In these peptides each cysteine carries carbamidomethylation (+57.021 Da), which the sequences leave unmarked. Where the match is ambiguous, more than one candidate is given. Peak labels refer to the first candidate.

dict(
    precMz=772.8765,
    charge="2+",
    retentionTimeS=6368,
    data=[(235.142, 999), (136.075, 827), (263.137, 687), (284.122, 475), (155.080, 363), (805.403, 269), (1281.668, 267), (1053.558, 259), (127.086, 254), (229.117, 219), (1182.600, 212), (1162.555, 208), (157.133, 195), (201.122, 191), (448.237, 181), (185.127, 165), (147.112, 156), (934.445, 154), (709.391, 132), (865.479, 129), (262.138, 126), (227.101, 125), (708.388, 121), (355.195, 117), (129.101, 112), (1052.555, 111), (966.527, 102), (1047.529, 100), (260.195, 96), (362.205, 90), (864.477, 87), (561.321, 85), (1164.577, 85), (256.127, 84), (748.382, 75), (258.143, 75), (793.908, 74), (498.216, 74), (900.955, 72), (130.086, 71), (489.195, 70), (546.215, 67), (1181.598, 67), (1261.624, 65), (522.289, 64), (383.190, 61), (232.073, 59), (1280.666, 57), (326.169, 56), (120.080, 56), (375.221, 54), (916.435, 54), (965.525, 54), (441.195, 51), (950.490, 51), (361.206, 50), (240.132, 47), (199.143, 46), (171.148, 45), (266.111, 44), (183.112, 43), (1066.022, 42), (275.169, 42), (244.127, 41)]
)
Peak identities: 147.112 = y1 +K | 260.195 = y2 +I | 375.221 = y3 +D | 522.289 = y4 +F | 748.382 = y6 +PE | 805.403 = y7 +G | 934.445 = y8 +E | 1047.529 = y9 +I | 1162.555 = y10 +D | 1261.624 = y11 +V | 155.080 = b2 +GP | 284.122 = b3 +E | 383.190 = b4 +V | 498.216 = b5 +D | 129.101 = y1-18 | 130.086 = y1-17 | 916.435 = y8-18 | 266.111 = b3-18 | 127.086 = a2 | 256.127 = a3 | 355.195 = a4 | 326.169 = internal PEV | 441.195 = internal PEVD | 489.195 = internal PEFD | 120.080 = immonium F
Proposed peptide: GPEVDIEGPEFDIK
Conf.: 0.99
Mods: none
Calculated monoisotopic mass: 1543.7406 Da
Precursor error: -1.4 ppm
Explained intensity: 33%
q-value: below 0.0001
Organism: Sparus aurata
Stretches of unproven order: G1-P2, P9-E10
Looks chimeric with: YVVESTGVFLSVDK (2+), giving 262.138 = y2 | 263.137 = b2 | 361.206 = y3 | 362.205 = b3 | 448.237 = y4 | 561.321 = y5 | 708.388 = y6 | 864.477 = y8 | 965.525 = y9 | 1052.555 = y10 | 1181.598 = y11 | 1182.600 = b11 | 1280.666 = y12 | 1281.668 = b12

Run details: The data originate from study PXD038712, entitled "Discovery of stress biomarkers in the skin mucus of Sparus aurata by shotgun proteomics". Taxonomy: Sparus aurata. Conditions of this sample: material: skin mucus; treatment: hypoxia. For digestion, trypsin was used. Measured on Q Exactive.